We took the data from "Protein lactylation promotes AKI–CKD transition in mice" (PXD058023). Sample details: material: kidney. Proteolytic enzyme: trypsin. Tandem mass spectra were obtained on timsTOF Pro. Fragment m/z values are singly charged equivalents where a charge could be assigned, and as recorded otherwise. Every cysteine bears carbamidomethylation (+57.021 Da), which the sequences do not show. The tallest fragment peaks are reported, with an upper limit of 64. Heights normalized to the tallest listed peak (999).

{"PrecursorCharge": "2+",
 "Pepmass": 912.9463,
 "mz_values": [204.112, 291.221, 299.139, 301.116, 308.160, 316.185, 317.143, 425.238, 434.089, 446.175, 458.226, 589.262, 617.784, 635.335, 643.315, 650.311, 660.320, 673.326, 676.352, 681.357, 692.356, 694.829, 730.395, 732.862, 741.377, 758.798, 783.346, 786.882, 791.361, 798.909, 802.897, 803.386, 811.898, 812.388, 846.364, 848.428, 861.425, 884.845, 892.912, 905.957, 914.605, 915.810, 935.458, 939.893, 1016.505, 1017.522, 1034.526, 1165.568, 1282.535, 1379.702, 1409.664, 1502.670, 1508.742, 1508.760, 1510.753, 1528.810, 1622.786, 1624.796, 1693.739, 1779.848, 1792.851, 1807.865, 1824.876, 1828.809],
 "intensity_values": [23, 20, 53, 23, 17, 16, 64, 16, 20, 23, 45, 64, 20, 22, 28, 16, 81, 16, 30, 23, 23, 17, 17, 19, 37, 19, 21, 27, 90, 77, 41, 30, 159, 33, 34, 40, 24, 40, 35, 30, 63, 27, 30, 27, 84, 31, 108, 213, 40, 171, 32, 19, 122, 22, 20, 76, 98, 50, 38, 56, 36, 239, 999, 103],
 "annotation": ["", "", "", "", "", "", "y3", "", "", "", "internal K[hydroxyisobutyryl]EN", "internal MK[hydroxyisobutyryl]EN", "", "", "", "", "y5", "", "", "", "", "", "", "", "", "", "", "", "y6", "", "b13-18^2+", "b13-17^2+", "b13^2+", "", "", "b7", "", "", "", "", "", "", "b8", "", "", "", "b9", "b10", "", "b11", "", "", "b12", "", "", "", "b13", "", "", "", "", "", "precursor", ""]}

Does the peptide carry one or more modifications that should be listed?
Yes - hydroxyisobutyrylation on K11.

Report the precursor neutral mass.
Neutral mass = 2 × (m/z − 1.00728) = 1823.878 Da.

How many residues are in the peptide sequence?
15 residues long.

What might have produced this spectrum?
1. ILYHSSFSVMK[hydroxyisobutyryl]ENPS 90%

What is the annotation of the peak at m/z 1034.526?
The m/z 1034.526 peak is b9, meaning the first 9 residues (ILYHSSFSV), charge 1+.

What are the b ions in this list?
b7, b8, b9, b10, b11, b12 and b13.